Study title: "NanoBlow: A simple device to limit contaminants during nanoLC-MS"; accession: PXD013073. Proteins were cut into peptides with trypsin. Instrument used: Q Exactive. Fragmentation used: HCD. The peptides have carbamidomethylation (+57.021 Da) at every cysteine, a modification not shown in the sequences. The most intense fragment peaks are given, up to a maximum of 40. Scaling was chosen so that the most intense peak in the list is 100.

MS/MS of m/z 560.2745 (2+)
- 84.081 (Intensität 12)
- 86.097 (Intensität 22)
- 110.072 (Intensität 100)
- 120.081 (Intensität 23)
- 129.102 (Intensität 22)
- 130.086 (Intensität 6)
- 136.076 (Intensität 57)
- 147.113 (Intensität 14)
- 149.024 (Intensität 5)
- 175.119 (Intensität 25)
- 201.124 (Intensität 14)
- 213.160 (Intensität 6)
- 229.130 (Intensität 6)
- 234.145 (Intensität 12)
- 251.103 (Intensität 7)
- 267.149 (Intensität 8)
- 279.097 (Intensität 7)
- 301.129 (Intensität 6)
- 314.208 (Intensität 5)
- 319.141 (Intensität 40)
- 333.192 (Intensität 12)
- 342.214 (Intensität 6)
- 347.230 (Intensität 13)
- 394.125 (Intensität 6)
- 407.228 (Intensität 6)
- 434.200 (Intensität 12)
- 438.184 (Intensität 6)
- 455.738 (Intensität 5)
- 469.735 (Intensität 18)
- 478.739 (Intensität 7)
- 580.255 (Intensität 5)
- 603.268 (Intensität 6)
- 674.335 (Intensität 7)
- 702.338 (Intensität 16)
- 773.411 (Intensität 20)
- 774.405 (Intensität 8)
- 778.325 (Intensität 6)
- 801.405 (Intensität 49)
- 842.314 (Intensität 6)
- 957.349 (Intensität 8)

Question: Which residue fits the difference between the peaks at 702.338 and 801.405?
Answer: Difference 99.067, in line with valine (V) (residue mass 99.068).

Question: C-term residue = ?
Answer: Tyrosine, written Y.

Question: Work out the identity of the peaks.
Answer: immonium H (110.072), immonium Y (136.076), y2-H2O (301.129), y2 (319.141), b8++ (469.735), b5 (603.268), b6 (702.338), a7 (773.411), b7 (801.405)

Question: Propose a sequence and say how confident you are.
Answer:
1. RGQTCVVHY - 98%

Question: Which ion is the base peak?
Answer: m/z 110.072 corresponds to immonium H, i.e. the immonium ion of histidine.

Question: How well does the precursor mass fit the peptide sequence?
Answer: The theoretical m/z is 560.2718, which gives an error of +4.8 ppm.

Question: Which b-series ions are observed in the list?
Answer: b5, b6, b7 and b8.